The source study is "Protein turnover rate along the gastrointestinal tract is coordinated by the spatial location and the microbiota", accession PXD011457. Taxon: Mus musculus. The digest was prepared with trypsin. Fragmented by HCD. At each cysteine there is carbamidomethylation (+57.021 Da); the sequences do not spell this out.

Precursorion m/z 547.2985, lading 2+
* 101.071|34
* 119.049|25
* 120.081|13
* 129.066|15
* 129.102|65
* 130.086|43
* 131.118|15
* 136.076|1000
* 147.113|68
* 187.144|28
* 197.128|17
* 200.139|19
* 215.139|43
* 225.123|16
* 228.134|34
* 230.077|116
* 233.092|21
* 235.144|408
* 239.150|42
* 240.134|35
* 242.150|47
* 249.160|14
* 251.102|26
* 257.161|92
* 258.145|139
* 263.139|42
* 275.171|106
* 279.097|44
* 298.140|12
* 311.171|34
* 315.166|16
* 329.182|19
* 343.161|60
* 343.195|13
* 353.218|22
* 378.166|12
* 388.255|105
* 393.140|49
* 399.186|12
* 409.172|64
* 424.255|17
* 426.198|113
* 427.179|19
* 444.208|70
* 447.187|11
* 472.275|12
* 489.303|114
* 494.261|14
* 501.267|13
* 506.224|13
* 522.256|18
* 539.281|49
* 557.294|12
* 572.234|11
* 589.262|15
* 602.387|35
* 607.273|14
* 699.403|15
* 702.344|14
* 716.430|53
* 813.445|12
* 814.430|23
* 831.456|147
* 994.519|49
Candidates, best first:
- VYDNLTLQK (near certain, 99%)
Modifications: none
Formula: C49H80N12O16
Theoretical neutral mass: 1092.5815 Da
Mass error: +0.8 ppm
Protein: Keratin, type I cytoskeletal 20 (Krt20, Q9D312)
Position in protein: 186-194
Taxon: Mus musculus
Observed mass: 1092.582 Da
Assigned peaks:
- imm Q, 101.071
- y1-18, 129.102
- y1-17, 130.086
- imm Y, 136.076
- y1, 147.113
- int. LT-28, 187.144
- int. LT-18, 197.128
- int. NL-28, 200.139
- int. LT, 215.139
- int. NL, 228.134
- int. DN, 230.077
- a2, 235.144
- int. LQ, 242.150
- int. YD-28, 251.102
- y2-18, 257.161
- y2-17, 258.145
- b2, 263.139
- y2, 275.171
- int. YD, 279.097
- int. NLT-18, 311.171
- int. NLT, 329.182
- int. DNL, 343.161
- int. TLQ, 343.195
- b3, 378.166
- y3, 388.255
- int. YDN, 393.140
- int. DNLT, 444.208
- y4-17, 472.275
- y4, 489.303
- int. YDNL, 506.224
- y5, 602.387
- y6-17, 699.403
- y6, 716.430
- y7-18, 813.445
- y7-17, 814.430
- y7, 831.456
- y8, 994.519